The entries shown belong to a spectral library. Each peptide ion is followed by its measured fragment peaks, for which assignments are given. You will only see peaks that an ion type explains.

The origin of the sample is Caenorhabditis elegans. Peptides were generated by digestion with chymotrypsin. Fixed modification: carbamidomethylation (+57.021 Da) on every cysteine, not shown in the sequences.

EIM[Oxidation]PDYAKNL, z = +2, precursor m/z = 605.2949
  132.102,10 "y1"
  136.076,16 "imm Y"
  215.140,100 "a2"
  225.124,20 "b2-H2O"
  229.119,27 "y2-NH3"
  243.134,44 "b2"
  246.145,18 "y2"
  326.172,16 "b3-CH4SO"
  357.214,10 "y3-NH3"
  372.159,98 "b3-H2O"
  374.240,37 "y3"
  376.151,76 "int PDY"
  390.170,15 "b3"
  445.277,18 "y4"
  447.188,57 "int PDYA"
  477.247,9 "int YAKN"
  575.283,37 "int PDYAK"
  608.341,16 "y5"
  689.325,23 "int PDYAKN"
  723.368,9 "y6"
  803.395,23 "y7-NH3"
  820.419,66 "y7"
  903.457,22 "y8-CH4SO"
Conf.: 99%

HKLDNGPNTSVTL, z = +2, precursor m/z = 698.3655
  132.102,19 "y1"
  215.139,15 "y2-H2O"
  233.150,100 "y2"
  248.151,11 "b2-H2O"
  266.162,29 "b2"
  269.125,14 "int NGP"
  295.140,13 "int PNT-H2O"
  313.151,10 "int PNT"
  379.246,10 "b3"
  471.258,30 "int KLDN"
  494.274,23 "b4"
  608.317,17 "b5"
  665.339,18 "b6"
  859.412,20 "b8-NH3"
  876.436,27 "b8"
  959.471,20 "b9-H2O"
  977.484,14 "b9"
  1046.505,51 "b10-H2O"
  1064.516,28 "b10"
  1145.569,16 "b11-H2O"
  1163.581,17 "b11"
Conf.: 99%

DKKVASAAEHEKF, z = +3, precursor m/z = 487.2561
  166.086,70 "y1"
  226.119,80 "b2-H2O"
  240.135,75 "int VAS-H2O"
  244.129,34 "b2"
  258.145,22 "int VAS"
  294.182,47 "y2"
  338.146,24 "int AEH"
  354.214,21 "b3-H2O"
  378.142,17 "int EHE-H2O"
  395.204,38 "int HEK"
  396.152,31 "int EHE"
  405.214,18 "y3-H2O"
  423.225,21 "y3"
  467.190,40 "int AEHE"
  471.294,26 "b4"
  524.250,17 "int EHEK"
  560.284,100 "y4"
  671.317,31 "y5-H2O"
  689.327,41 "y5"
  760.364,67 "y6"
  831.401,48 "y7"
  918.433,71 "y8"
  989.471,68 "y9"
  1216.637,27 "y11"
Conf.: 98%

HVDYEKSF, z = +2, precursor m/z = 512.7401
  110.071,73 "imm H"
  120.081,17 "imm F"
  136.076,20 "imm Y"
  166.086,38 "y1"
  187.108,10 "int VD-CO"
  209.140,100 "a2"
  215.103,6 "int VD"
  216.135,4 "int KS"
  235.108,11 "y2-H2O"
  237.135,66 "b2"
  240.135,36 "int EK-H2O"
  251.103,15 "int DY-CO"
  253.119,33 "y2"
  258.145,7 "int EK"
  279.098,13 "int DY"
  293.114,21 "int YE"
  334.152,24 "b3-H2O"
  352.162,29 "b3"
  378.166,6 "int VDY"
  381.214,17 "y3"
  408.141,10 "int DYE"
  487.231,12 "a4"
  507.209,6 "int VDYE"
  508.241,4 "int YEKS"
  515.226,29 "b4"
  616.273,12 "a5"
  644.268,42 "b5"
  772.362,9 "b6"
  788.349,6 "y6"
  859.396,19 "b7"
  887.416,4 "y7"
Conf.: 99%